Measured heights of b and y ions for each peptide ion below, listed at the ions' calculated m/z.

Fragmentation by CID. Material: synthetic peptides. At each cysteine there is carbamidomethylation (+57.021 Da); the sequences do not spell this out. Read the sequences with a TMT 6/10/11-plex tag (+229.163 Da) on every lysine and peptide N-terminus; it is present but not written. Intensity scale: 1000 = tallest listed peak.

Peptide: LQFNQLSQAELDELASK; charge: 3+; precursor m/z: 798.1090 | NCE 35
343.254 <57> <b1>
376.276 <773> <y1>
463.308 <1000> <y2>
471.313 <57> <b2>
534.345 <642> <y3>
602.835 <19> <y9²⁺>
618.381 <57> <b3>
647.429 <151> <y4>
666.864 <19> <y10²⁺>
710.380 <19> <y11²⁺>
732.424 <94> <b4>
766.922 <132> <y12²⁺>
776.472 <208> <y5>
860.483 <94> <b5>
887.973 <19> <y14²⁺>
891.498 <94> <y6>
973.567 <189> <b6>
1004.583 <19> <y7>
1025.536 <38> <y16²⁺>
1060.599 <57> <b7>
1133.625 <19> <y8>
1188.657 <94> <b8>
1259.695 <75> <b9>
1388.737 <94> <b10>
1501.821 <57> <b11>

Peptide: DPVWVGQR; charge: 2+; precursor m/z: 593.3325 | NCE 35
175.119 <20> <y1>
230.137 <70> <y4²⁺>
345.197 <600> <b1>
360.199 <30> <y3>
442.250 <40> <b2>
459.267 <30> <y4>
541.318 <100> <b3>
645.347 <50> <y5>
727.398 <200> <b4>
744.415 <10> <y6>
826.466 <160> <b5>
841.468 <1000> <y7>
883.488 <60> <b6>
1011.546 <70> <b7>

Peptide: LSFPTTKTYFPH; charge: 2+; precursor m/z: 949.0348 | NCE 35
343.254 <40> <b1>
400.198 <10> <y3>
430.286 <70> <b2>
577.355 <90> <b3>
617.384 <40> <b7²⁺>
664.309 <10> <y5>
667.908 <80> <b8²⁺>
734.395 <10> <y10²⁺>
749.440 <260> <b9²⁺>
775.455 <20> <b5>
777.911 <20> <y11²⁺>
822.974 <1000> <b10²⁺>
871.500 <130> <b11²⁺>
876.503 <20> <b6>
1021.567 <30> <y6>
1122.615 <20> <y7>
1233.761 <30> <b7>
1320.715 <160> <y9>
1334.808 <30> <b8>
1467.783 <30> <y10>
1497.872 <50> <b9>
1554.815 <60> <y11>
1644.940 <120> <b10>
1741.993 <30> <b11>

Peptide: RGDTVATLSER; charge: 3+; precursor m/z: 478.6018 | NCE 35
175.119 <100> <y1>
193.639 <20> <b1²⁺>
222.150 <20> <b2²⁺>
279.664 <1000> <b3²⁺>
330.187 <70> <b4²⁺>
379.722 <80> <b5²⁺>
391.194 <70> <y3>
415.240 <130> <b6²⁺>
443.293 <30> <b2>
465.764 <90> <b7²⁺>
504.278 <70> <y4>
522.306 <80> <b8²⁺>
558.320 <20> <b3>
565.822 <120> <b9²⁺>
605.325 <100> <y5>
630.343 <340> <b10²⁺>
676.362 <100> <y6>
775.431 <30> <y7>
876.479 <220> <y8>

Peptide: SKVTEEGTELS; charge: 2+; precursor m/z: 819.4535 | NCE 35
502.313 <80> <b5²⁺>
566.834 <190> <b6²⁺>
595.345 <60> <b7²⁺>
645.869 <130> <b8²⁺>
674.460 <20> <b2>
710.390 <1000> <b9²⁺>
766.932 <980> <b10²⁺>
773.529 <30> <b3>
874.576 <20> <b4>
1003.619 <50> <b5>
1132.661 <30> <b6>
1189.683 <20> <b7>
1290.731 <20> <b8>
1419.773 <20> <b9>

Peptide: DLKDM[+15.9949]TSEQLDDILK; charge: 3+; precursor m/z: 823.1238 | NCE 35
345.197 <154> <b1>
376.276 <385> <y1>
465.787 <846> <b4²⁺>
489.360 <461> <y2>
601.845 <77> <y8²⁺>
602.444 <692> <y3>
697.866 <154> <b8²⁺>
717.471 <615> <y4>
761.895 <615> <b9²⁺>
832.498 <385> <y5>
875.950 <615> <b11²⁺>
930.566 <154> <b4>
933.464 <1000> <b12²⁺>
945.582 <308> <y6>
990.006 <385> <b13²⁺>
1046.548 <231> <b14²⁺>
1062.087 <154> <y14²⁺>
1073.640 <77> <y7>
1537.798 <77> <y11>

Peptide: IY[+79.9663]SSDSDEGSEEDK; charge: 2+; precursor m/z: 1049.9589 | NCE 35
343.254 <70> <b1>
376.276 <480> <y1>
491.303 <110> <y2>
586.284 <100> <b2>
620.345 <140> <y3>
673.316 <40> <b3>
749.388 <80> <y4>
760.348 <40> <b4>
836.420 <80> <y5>
875.375 <1000> <b5>
878.835 <10> <y13²⁺>
893.441 <460> <y6>
962.407 <90> <b6>
1022.484 <690> <y7>
1077.434 <750> <b7>
1137.511 <70> <y8>
1206.476 <430> <b8>
1224.543 <800> <y9>
1263.498 <60> <b9>
1339.570 <50> <y10>
1350.530 <20> <b10>
1426.602 <40> <y11>
1479.573 <60> <b11>
1513.634 <90> <y12>
1608.615 <100> <b12>
1723.642 <400> <b13>
1756.664 <60> <y13>

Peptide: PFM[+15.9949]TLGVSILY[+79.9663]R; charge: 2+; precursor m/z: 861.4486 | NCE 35
418.149 <20> <y2>
474.291 <30> <b2>
500.765 <10> <y8²⁺>
531.233 <30> <y3>
621.327 <50> <b3>
624.807 <10> <y10²⁺>
644.317 <30> <y4>
698.341 <20> <y11²⁺>
722.374 <40> <b4>
731.349 <70> <y5>
830.417 <1000> <y6>
835.459 <110> <b5>
887.439 <70> <y7>
892.480 <30> <b6>
991.548 <50> <b7>
1000.523 <40> <y8>
1078.580 <30> <b8>
1101.570 <30> <y9>
1191.665 <20> <b9>
1248.606 <30> <y10>
1304.749 <20> <b10>
1547.778 <30> <b11>

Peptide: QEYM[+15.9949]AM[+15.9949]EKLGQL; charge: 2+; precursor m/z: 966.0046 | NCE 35
487.271 <222> <b2>
650.335 <111> <b3>
751.375 <222> <b8²⁺>
787.524 <278> <y5>
797.370 <56> <b4>
807.917 <222> <b9²⁺>
836.428 <444> <b10²⁺>
868.407 <1000> <b5>
900.457 <611> <b11²⁺>
916.567 <111> <y6>
1063.602 <56> <y7>
1134.639 <111> <y8>
1144.485 <111> <b7>
1444.738 <56> <y10>

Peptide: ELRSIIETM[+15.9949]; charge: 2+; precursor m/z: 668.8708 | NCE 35
471.303 <167> <b6²⁺>
535.824 <1000> <b7²⁺>
586.348 <833> <b8²⁺>
628.398 <500> <b3>
941.598 <167> <b6>
1070.641 <167> <b7>

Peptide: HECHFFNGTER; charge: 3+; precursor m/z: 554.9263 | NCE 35
175.119 <50> <y1>
248.639 <20> <b2²⁺>
328.655 <80> <b3²⁺>
367.229 <160> <b1>
397.184 <920> <b4²⁺>
405.209 <30> <y3>
435.709 <40> <y7²⁺>
462.231 <180> <y4>
470.718 <650> <b5²⁺>
496.272 <480> <b2>
504.238 <180> <y8²⁺>
544.253 <140> <b6²⁺>
576.274 <500> <y5>
584.254 <500> <y9²⁺>
601.274 <170> <b7²⁺>
629.785 <30> <b8²⁺>
648.775 <10> <y10²⁺>
656.302 <400> <b3>
680.309 <20> <b9²⁺>
723.342 <1000> <y6>
744.830 <150> <b10²⁺>
793.361 <210> <b4>
870.410 <530> <y7>
940.430 <10> <b5>
1007.469 <30> <y8>

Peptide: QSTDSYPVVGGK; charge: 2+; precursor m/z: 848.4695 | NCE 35
358.229 <130> <b1>
376.276 <80> <y1>
433.297 <80> <y2>
445.261 <70> <b2>
490.319 <450> <y3>
518.305 <20> <y8²⁺>
546.308 <50> <b3>
589.387 <270> <y4>
661.335 <1000> <b4>
688.456 <40> <y5>
748.367 <240> <b5>
785.508 <980> <y6>
911.431 <530> <b6>
948.572 <130> <y7>
1008.484 <40> <b7>
1035.604 <810> <y8>
1107.552 <170> <b8>
1150.631 <90> <y9>
1206.620 <250> <b9>
1251.678 <60> <y10>
1263.642 <50> <b10>
1320.663 <50> <b11>
1338.710 <210> <y11>

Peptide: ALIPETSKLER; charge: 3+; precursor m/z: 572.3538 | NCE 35
175.119 <90> <y1>
301.207 <100> <b1>
304.162 <20> <y2>
387.755 <20> <y4²⁺>
414.291 <230> <b2>
417.246 <20> <y3>
431.271 <20> <y5²⁺>
481.795 <1000> <y6²⁺>
527.375 <520> <b3>
546.317 <40> <y7²⁺>
594.843 <390> <y8²⁺>
649.908 <140> <b8²⁺>
651.385 <140> <y9²⁺>
706.450 <160> <b9²⁺>
707.927 <130> <y10²⁺>
753.471 <290> <b5>
770.971 <550> <b10²⁺>
854.518 <10> <b6>
962.583 <20> <y6>
1188.679 <110> <y8>

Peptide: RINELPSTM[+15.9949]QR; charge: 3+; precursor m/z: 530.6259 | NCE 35
368.176 <200> <y6²⁺>
371.724 <1000> <b4²⁺>
428.266 <800> <b5²⁺>
476.793 <100> <b6²⁺>
520.309 <100> <b7²⁺>
570.832 <100> <b8²⁺>
735.345 <500> <y6>
855.525 <100> <b5>